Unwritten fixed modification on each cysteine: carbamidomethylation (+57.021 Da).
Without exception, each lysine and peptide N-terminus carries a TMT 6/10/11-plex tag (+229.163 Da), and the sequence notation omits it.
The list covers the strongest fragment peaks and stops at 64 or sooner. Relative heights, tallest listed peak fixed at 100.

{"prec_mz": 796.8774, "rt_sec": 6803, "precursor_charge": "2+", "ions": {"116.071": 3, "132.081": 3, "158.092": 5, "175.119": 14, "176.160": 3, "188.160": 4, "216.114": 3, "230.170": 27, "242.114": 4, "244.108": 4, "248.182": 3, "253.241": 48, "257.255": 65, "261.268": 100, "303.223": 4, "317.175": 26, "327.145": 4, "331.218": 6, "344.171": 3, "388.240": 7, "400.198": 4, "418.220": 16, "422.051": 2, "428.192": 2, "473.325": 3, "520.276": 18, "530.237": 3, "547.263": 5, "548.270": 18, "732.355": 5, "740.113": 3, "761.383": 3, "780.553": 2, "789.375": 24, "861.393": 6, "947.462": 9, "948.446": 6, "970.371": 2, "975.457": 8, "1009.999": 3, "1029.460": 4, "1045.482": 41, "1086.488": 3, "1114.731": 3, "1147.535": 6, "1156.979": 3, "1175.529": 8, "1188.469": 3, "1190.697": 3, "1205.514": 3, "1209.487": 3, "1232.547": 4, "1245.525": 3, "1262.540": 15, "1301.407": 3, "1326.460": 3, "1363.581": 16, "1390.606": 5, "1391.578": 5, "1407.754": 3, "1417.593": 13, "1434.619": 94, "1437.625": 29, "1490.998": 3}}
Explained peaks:
mz,ion
175.12,y1 +R
418.22,y3 +GW
547.26,y4 +E
861.39,y7 +GWA
1045.48,y9 +PS
1205.51,y10 +C
1262.54,y11 +G
331.22,b1 +T
388.24,b2 +G
548.27,b3 +C
732.36,b5 +PS
789.38,b6 +G
975.46,b7 +W
1175.53,b9 +AE
1232.55,b10 +G
158.09,y1-NH3
344.17,y2-NH3
530.24,y4-NH3
303.22,a1
520.28,a3
761.38,a6
947.46,a7
1147.54,a9
242.11,internal-PSG
428.19,internal-PSGW
230.17,whole tag
Possible peptides:
* TGCPSGWAEGWR (0.99)
Formula: C67[13C]4H102N19[15N]O20S
Monoisotopic mass: 1591.7405 Da
Error: -0.1 ppm
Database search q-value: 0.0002
Observed mass: 1591.740 Da
Order taken from the database: P4-S5

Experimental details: The sample was taken from Mytilus galloprovincialis. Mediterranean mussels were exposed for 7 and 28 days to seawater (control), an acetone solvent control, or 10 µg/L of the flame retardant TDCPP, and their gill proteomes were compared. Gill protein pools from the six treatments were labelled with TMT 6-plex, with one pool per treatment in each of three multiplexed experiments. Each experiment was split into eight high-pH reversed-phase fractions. Experimental condition: run type: fraction series; material: gills; mixed conditions: control, solvent control (acetone) and TDCPP 10 µg/L at 7 and 28 days; extract: high pH reversed-phase peptide fraction; fraction: fraction 6. The digest was prepared with trypsin. What were the spectra measured on? LTQ Orbitrap Elite.